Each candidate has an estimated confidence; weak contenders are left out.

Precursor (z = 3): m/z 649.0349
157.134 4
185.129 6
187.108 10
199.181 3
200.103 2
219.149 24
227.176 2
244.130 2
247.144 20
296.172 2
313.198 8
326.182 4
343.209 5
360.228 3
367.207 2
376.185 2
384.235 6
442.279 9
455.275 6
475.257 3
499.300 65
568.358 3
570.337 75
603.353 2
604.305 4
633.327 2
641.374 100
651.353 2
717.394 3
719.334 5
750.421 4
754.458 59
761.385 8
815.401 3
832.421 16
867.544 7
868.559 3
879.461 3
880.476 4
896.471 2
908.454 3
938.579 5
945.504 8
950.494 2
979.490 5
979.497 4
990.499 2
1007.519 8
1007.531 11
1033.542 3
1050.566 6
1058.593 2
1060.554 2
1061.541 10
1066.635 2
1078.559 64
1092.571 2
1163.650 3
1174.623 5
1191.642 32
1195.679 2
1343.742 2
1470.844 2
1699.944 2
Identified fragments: y2+ 187.11, y3+ 343.21, y4+ 442.28, y5+ 499.30, y6+ 570.34, y7+ 641.37, y8+ 754.46, y9+ 867.54, y10+ 938.58, y11+ 1066.64, y12+ 1195.68, y14+ 1470.84, b2+ 247.14, b3+ 360.23, b4+ 475.26, b5+ 603.35, b6+ 750.42, b7+ 879.46, b8+ 1007.52, b9+ 1078.56, b10+ 1191.64, y3-NH3+ 326.18, b8-NH3+ 990.50, b9-H2O+ 1060.55, b9-NH3+ 1061.54, b10-NH3+ 1174.62, a2+ 219.15, a9+ 1050.57, a10+ 1163.65, internal AL-CO 157.13, internal AL 185.13, internal LL-CO 199.18, internal QA 200.10, internal LL 227.18, internal DK 244.13, internal GVR 313.20, internal FLD 376.19, internal AGVR 384.24
Peptide candidates:
1) VFLDKFEQALLAAGVRPA | 0.99
PTMs: none
Calculated mass: 1944.0833 Da
Bond coverage: 15 of 17
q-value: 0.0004
Order not fixed by the main ion series: V1-F2, P17-A18

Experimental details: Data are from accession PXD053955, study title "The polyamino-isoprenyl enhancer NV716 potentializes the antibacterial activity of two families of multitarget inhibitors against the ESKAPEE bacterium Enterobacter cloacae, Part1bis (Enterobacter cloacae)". The sample was sourced from Enterobacter cloacae. Conditions of this sample: strain: ATCC 23355; material: cell lysate; extract: streptavidin enrichment of click-labelled proteins. Proteolytic enzyme: trypsin. Measured on Q Exactive Plus. The peak lists were processed by MaxQuant, which moves fragments of known charge to their 1+ m/z.